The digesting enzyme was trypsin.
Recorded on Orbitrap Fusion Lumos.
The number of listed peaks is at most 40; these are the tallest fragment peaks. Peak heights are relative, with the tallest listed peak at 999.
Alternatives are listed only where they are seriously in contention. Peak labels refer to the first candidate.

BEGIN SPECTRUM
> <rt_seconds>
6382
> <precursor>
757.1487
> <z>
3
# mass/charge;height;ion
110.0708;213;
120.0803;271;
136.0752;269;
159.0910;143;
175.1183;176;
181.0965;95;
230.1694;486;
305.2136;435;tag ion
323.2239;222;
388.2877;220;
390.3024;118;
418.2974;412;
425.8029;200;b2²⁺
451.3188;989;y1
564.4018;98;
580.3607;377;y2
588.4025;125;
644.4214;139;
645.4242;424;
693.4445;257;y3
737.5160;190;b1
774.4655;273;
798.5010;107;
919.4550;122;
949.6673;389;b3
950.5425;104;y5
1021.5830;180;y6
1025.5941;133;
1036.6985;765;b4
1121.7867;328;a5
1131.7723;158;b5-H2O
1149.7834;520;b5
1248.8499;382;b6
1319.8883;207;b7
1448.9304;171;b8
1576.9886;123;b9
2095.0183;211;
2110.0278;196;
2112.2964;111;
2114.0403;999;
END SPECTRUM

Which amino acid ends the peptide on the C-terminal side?
Lysine, written K.

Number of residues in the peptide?
12 residues.

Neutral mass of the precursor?
It comes to 2268.424 Da, via (m/z − 1.00728) × 3.

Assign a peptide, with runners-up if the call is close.
(tmtpro)-K(tmtpro)LVSIVAEQLEK(tmtpro) 0.99

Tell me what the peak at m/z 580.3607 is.
That peak, m/z 580.3607, is y2: the last 2 residues (EK), charge 1+.

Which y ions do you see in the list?
y1, y2, y3, y5 and y6.

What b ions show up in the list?
b1, b2, b3, b4, b5, b6, b7, b8 and b9.

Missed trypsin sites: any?
1 missed: after K1.